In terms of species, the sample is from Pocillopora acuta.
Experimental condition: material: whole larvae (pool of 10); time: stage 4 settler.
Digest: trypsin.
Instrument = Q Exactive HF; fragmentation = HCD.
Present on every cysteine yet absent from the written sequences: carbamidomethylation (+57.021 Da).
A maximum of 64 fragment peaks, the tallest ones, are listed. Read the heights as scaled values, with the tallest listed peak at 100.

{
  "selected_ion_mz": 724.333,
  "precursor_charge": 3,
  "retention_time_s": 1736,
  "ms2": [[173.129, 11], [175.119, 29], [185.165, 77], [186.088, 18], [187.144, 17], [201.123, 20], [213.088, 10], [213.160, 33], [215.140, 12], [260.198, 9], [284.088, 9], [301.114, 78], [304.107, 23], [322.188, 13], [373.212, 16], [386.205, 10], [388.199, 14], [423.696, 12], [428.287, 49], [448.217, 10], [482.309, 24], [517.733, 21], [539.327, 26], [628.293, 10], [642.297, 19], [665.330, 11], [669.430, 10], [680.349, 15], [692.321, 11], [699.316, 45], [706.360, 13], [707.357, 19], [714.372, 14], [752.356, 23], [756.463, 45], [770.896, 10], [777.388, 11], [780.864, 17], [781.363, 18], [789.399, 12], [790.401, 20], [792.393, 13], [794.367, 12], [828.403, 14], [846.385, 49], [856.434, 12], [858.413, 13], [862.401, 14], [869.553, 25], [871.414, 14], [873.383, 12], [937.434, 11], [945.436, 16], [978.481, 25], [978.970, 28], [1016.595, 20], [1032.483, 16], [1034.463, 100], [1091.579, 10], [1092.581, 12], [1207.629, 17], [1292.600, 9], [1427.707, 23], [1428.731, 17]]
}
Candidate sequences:
1. GKDFYGPGGPYSVFGGHDASR [99%]
Modifications: none
Molecular formula: C98H135N27O30
Calculated mass: 2169.9868 Da
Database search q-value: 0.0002
Precursor neutral mass: 2169.977 Da
Annotated peaks: 175.119 is y1; 423.696 is y8 2+; 448.217 is b4; 642.297 is y6; 699.316 is y7; 752.356 is y15 2+; 780.864 is y16 2+; 781.363 is y16 2+ isotope; 846.385 is y8; 862.401 is b17 2+; 1032.483 is y10; 1292.600 is y12